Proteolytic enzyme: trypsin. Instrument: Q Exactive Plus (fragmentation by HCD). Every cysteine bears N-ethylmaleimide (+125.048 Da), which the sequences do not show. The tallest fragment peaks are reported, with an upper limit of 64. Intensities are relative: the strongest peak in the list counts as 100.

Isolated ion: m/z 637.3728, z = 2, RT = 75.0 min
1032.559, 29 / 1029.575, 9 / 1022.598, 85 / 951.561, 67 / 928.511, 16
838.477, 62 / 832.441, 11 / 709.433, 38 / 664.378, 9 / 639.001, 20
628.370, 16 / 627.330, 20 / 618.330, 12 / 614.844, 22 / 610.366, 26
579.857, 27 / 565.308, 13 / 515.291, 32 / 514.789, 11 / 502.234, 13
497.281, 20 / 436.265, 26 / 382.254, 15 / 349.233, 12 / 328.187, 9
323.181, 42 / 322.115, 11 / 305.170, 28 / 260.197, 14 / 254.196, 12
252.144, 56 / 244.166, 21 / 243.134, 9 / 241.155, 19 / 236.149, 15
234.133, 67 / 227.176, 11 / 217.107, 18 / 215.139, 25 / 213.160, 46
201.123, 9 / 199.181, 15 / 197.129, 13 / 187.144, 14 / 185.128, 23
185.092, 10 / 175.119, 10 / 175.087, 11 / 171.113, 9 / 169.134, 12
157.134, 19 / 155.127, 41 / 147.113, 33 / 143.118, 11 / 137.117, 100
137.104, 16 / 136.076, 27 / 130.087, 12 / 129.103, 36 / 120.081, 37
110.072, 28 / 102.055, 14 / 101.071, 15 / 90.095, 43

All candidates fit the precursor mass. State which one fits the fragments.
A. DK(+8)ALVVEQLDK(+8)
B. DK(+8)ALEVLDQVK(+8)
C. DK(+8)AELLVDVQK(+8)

Choice B, DK(+8)ALEVLDQVK(+8).

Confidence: very strong, 99%
Assigned peaks:
* 101.071 = Q immonium
* 102.055 = E immonium
* 137.117 = y1-H2O+
* 155.127 = y1+
* 157.134 = internal AL-CO
* 185.128 = internal AL
* 213.160 = internal VL
* 215.139 = internal LE-CO
* 234.133 = b2-H2O+
* 243.134 = internal LE
* 252.144 = b2+
* 254.196 = y2+
* 305.170 = b3-H2O+
* 323.181 = b3+
* 328.187 = internal VLD
* 382.254 = y3+
* 436.265 = b4+
* 497.281 = y4+
* 565.308 = b5+
* 579.857 = y10++
* 610.366 = y5+
* 628.370 = p-H2O++
* 664.378 = b6+
* 709.433 = y6+
* 838.477 = y7+
* 951.561 = y8+
* 1022.598 = y9+